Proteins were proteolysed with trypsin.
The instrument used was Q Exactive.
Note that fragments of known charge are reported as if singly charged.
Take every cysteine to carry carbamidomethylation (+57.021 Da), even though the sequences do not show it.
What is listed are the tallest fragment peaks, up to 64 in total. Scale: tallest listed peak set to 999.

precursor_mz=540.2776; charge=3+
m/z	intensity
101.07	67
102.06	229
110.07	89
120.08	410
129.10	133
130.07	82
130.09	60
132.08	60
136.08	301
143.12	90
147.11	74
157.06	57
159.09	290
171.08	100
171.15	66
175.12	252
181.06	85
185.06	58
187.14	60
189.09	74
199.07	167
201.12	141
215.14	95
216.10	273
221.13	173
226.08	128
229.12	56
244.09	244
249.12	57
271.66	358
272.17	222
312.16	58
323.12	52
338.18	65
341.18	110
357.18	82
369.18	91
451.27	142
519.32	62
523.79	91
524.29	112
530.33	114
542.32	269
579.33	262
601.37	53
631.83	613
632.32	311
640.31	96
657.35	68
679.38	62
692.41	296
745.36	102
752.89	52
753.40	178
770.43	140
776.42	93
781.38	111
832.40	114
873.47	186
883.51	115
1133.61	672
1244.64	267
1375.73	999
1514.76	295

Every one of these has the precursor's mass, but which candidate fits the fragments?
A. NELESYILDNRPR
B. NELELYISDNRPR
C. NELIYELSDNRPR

Choice A (NELESYILDNRPR).

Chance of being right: 0.99
Annotation:
175.12 y1
272.17 y2
542.32 y4
271.66 y4++
657.35 y5
770.43 y6
883.51 y7
523.79 y8++
1133.61 y9
631.83 y10++
1375.73 y11
752.89 y12++
244.09 b2
357.18 b3
640.31 y5-NH3
753.40 y6-NH3
1244.64 y10-H2O
226.08 b2-H2O
216.10 a2
201.12 int. LD-CO
229.12 int. LD
102.06 immonium E
136.08 immonium Y
524.29 y8++ M+1